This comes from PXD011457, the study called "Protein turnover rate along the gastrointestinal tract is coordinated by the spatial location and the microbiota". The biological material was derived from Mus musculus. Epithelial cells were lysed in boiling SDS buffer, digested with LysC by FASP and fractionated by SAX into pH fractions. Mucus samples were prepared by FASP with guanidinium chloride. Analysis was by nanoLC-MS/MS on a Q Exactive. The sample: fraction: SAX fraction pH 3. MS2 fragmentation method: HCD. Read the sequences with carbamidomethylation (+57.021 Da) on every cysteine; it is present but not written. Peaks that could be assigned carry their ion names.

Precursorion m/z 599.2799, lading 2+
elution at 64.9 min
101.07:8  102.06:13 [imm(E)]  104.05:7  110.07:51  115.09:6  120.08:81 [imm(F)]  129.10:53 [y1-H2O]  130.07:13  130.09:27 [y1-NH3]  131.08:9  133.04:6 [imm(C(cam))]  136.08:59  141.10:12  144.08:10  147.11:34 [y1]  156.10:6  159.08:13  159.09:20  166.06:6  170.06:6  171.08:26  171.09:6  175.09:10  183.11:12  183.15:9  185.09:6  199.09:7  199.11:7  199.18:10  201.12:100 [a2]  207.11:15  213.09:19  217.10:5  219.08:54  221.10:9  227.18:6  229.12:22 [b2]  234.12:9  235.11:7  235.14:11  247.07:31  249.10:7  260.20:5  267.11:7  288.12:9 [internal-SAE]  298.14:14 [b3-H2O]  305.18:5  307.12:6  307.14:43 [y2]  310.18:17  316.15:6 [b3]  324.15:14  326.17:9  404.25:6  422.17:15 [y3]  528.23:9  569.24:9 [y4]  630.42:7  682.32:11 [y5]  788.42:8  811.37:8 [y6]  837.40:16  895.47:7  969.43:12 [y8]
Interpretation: DLSAELFDCK
Confidence: probable, 90%
Not ruled out: none in contention
Mods: only the fixed ones | Formula: C51H80N12O19S | Error: +5.8 ppm | Backbone bonds with an ion: 8 of 9 | Protein match: Leucine-rich repeat transmembrane protein FLRT3 (Flrt3, Q8BGT1) | Residues: 347-356 | Protein's organism: Mus musculus